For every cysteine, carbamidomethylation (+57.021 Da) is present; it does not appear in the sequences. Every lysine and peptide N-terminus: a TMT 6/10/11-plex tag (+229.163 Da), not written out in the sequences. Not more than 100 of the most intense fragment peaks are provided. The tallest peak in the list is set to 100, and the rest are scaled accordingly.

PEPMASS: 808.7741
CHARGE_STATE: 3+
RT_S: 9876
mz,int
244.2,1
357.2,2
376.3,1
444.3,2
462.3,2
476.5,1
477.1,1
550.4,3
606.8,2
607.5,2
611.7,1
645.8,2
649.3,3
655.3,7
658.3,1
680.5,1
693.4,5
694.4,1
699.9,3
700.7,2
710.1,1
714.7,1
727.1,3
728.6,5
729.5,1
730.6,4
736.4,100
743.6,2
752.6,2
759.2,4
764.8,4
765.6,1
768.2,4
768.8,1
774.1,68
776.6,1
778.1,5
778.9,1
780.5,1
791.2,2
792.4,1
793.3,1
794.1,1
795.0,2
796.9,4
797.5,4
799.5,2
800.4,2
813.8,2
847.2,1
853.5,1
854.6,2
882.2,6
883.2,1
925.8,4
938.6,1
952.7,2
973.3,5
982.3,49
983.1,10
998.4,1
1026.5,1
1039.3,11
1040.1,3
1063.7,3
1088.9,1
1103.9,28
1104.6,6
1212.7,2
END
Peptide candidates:
1. AADPLVGVFLWGVAHSINELS, 0.99
Theoretical neutral mass: 2423.3052 Da | Protein match: Phosphatidylinositol 5-phosphate 4-kinase type-2 gamma (PIP4K2C, Q8TBX8) | Protein positions: 43-63 | Species: Homo sapiens | Measured neutral mass: 2423.300 Da | Cleavage: one end was not made by the enzyme | Order taken from the database: A1-W11, G12-H15, L20-S21
Assigned peaks: b11^2 (699.9), y13^2 or b19^3 (736.4), b15^2 (882.2), b16^2 (925.8), b17^2 (982.3), b18^2 (1039.3), b19^2 (1103.9)

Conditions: Organism: Homo sapiens. Digest: trypsin. Spectra were acquired by CID fragmentation; the instrument was Orbitrap Fusion Lumos. Fragment masses are of low resolution, good to about 0.5 m/z.